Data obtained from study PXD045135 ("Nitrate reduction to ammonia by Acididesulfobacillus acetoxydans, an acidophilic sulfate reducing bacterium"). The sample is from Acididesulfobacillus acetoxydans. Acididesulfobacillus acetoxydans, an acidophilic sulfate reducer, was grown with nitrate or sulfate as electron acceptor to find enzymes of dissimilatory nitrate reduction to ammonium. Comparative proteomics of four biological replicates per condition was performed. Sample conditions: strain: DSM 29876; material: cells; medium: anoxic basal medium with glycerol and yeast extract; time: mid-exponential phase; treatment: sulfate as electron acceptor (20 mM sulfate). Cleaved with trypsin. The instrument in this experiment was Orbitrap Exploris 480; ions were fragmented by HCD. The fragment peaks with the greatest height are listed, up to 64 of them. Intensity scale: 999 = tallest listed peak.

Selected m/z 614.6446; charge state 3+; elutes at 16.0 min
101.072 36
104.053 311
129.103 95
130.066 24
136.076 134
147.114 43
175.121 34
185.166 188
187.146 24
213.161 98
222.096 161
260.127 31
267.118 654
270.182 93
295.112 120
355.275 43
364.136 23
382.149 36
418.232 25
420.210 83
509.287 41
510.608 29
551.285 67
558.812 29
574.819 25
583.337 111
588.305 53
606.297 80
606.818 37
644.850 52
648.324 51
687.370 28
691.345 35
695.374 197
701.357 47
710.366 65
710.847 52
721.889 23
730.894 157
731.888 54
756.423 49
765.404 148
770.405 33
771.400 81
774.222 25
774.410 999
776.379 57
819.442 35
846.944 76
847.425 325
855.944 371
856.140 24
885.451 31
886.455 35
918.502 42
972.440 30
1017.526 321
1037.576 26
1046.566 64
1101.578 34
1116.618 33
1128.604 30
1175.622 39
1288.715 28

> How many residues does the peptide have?
Peptide length = 16 residues.

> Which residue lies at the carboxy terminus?
K, that is, lysine.

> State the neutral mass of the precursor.
1840.912 Da, from (m/z − 1.00728) × 3.

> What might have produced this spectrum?
MYSATLEQVKRDSGEK
Probability correct: 0.99
Next best: none

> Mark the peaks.
774.410 y14++ | 267.118 a2 | 855.944 y15++ | 847.425 y15-NH3++ | 104.053 imm. M | 695.374 y12++ | 730.894 y13++ | 765.404 y14-H2O++ | 136.076 imm. Y | 295.112 b2 | 129.103 y1-H2O | 420.210 y4 | 846.944 y15-H2O++ | 1046.566 y9 | 588.305 y10++ | 644.850 y11++ | 147.114 y1 | 918.502 y8 | 1175.622 y10 | 101.072 imm. Q | 382.149 b3 | 819.442 y7 | 691.345 y6 | 260.127 SAT internal | 1288.715 y11 | 130.066 y2-NH3++ | 721.889 y13-H2O++ | 364.136 b3-H2O
Further peaks fit a co-eluting peptide: IVGIAQTEAEAK (2+), giving 213.161 b2 | 270.182 b3 | 418.232 y4 | 648.324 y6 | 776.379 y7 | 1017.526 y10